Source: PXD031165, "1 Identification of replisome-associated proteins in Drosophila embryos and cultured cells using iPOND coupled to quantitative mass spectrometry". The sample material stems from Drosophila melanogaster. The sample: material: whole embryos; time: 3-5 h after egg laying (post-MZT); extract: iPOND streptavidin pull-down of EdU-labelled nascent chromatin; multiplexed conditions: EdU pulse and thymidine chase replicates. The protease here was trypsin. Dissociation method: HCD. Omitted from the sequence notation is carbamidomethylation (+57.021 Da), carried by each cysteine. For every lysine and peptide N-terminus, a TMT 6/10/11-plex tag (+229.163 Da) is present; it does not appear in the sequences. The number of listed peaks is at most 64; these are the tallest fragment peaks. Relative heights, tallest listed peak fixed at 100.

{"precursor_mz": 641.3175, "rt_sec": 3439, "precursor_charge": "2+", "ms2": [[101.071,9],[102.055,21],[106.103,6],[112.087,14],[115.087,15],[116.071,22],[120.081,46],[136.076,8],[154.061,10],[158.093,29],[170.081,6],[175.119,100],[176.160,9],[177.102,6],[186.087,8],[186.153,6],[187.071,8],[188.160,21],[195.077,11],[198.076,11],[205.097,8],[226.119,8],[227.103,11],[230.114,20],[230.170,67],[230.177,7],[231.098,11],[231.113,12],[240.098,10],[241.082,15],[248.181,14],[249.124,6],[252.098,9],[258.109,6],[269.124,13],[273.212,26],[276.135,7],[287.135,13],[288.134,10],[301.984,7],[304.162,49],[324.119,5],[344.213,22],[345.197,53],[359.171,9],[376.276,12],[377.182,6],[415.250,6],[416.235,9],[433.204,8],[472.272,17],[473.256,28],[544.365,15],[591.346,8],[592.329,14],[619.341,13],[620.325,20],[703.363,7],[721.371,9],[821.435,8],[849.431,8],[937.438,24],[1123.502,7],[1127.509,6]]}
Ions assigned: 101.071 -> imm Q; 102.055 -> imm E; 112.087 -> imm R-NH3; 120.081 -> imm F; 158.093 -> y1-NH3; 175.119 -> y1; 230.170 -> whole tag; 276.135 -> AGF internal; 287.135 -> y2-NH3; 304.162 -> y2; 345.197 -> b1; 359.171 -> FTQ-H2O internal; 377.182 -> FTQ internal; 416.235 -> b2; 433.204 -> y3; 473.256 -> b3; 592.329 -> a4; 620.325 -> b4; 703.363 -> b5-H2O; 721.371 -> b5; 821.435 -> a6; 849.431 -> b6; 937.438 -> y8
Best match: N(+0.98)AGFTQEER
Reliability: confident
Runners-up: none close
Mods: deamidation on N1 | Elemental formula: C51[13C]4H85N14[15N]O20 | Calculated monoisotopic mass: 1280.6200 Da | Precursor mass error: +0.4 ppm | Share of listed intensity explained: 55% | From protein: Recombination repair protein 1 (Rrp1, P27864) | Location: 591-599 | Taxon: Drosophila melanogaster | Precursor neutral mass: 1280.620 Da